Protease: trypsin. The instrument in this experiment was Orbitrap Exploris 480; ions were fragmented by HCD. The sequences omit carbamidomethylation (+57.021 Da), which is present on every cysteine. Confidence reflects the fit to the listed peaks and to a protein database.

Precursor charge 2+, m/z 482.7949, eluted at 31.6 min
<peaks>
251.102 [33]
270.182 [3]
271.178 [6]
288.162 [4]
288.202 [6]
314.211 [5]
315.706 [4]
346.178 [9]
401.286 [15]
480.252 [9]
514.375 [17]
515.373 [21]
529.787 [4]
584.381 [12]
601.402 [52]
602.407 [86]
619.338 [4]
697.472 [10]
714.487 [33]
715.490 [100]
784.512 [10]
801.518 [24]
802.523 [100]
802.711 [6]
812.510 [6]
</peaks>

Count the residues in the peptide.
8 amino acid residues.

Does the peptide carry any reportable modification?
No, none to report.

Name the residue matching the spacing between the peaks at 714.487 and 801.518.
Gap 87.031: serine (S), residue mass 87.032.

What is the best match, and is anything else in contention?
YSLSLLLR 0.99

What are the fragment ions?
- b2, 251.102
- y2-NH3, 271.178
- y2, 288.202
- b3-H2O, 346.178
- y3, 401.286
- y4, 514.375
- y5-NH3, 584.381
- y5, 601.402
- y6, 714.487
- y7, 801.518